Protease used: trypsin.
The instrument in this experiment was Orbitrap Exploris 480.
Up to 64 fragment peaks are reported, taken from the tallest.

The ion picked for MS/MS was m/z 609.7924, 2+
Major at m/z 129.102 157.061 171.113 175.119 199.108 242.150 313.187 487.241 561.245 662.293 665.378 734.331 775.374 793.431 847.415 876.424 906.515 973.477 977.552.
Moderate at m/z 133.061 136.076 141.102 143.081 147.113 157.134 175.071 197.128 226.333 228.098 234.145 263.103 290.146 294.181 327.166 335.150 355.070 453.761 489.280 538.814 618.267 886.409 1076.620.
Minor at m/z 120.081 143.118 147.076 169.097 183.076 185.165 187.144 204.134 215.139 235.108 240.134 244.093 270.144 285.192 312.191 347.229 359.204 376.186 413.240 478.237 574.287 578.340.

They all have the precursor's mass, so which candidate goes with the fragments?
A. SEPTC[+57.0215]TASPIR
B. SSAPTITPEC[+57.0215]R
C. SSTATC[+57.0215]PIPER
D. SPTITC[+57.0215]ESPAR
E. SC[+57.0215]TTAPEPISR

SSAPTITPEC[+57.0215]R (B). b and y ions matched: 1 for A, 9 for B, 2 for C, 1 for D and 2 for E.

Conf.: 0.99
Labelled peaks:
662.293 y5
561.245 y4
973.477 y8
775.374 y6
876.424 y7
175.119 y1
487.241 y8^2+
157.061 b2-18
228.098 b3-18
335.150 y2
294.181 int PTI-18
175.071 b2
413.240 int PTIT
270.144 int APT
147.076 a2
478.237 y8-18^2+
312.191 int PTI